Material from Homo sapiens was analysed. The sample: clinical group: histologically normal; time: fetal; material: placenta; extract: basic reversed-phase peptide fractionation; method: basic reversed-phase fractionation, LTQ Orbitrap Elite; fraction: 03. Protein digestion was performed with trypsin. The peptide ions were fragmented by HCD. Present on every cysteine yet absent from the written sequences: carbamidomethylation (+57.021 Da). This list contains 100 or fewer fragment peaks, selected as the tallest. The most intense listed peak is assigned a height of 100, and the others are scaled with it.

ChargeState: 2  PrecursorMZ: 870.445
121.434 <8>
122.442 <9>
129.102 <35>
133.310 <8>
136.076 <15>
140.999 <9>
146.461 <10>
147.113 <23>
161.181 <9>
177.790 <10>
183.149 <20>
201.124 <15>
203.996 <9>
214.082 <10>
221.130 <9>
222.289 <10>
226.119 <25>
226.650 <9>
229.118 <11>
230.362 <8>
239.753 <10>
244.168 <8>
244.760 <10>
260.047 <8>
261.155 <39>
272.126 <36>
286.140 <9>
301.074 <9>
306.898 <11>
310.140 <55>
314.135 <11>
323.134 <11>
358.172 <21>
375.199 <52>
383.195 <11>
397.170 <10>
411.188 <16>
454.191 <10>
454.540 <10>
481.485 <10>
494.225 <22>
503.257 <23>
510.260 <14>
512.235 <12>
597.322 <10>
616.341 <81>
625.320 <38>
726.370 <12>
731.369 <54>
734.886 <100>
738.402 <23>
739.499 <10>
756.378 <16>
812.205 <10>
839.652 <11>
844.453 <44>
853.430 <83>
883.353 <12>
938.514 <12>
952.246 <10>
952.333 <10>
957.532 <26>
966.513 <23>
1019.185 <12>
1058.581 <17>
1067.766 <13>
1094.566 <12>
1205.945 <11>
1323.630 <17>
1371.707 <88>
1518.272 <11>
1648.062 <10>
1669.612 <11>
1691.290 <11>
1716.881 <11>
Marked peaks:
- y1, 147.113
- y2, 261.155
- y3, 375.199
- y4, 503.257
- y5, 616.341
- y6, 731.369
- y7, 844.453
- y8, 957.532
- y9, 1058.581
- y12, 1371.707
- y13++, 734.886
- b2, 272.126
- y1-H2O, 129.102
- y3-NH3, 358.172
- y13-NH3++, 726.370
- internal LD-CO, 201.124
- internal LD, 229.118
- internal PPD, 310.140
- internal PDT, 314.135
- internal PPDT, 411.188
- internal PPDTT, 512.235
- internal PPDTTL, 625.320
ID: (carb)-DLPPDTTLLDLQNNK (firm)
Calculated mass: 1738.8737 Da; Intensity explained: 54%; Protein: Decorin (DCN, P07585); Position in protein: 78-92; Organism: Homo sapiens; Observed mass: 1738.875 Da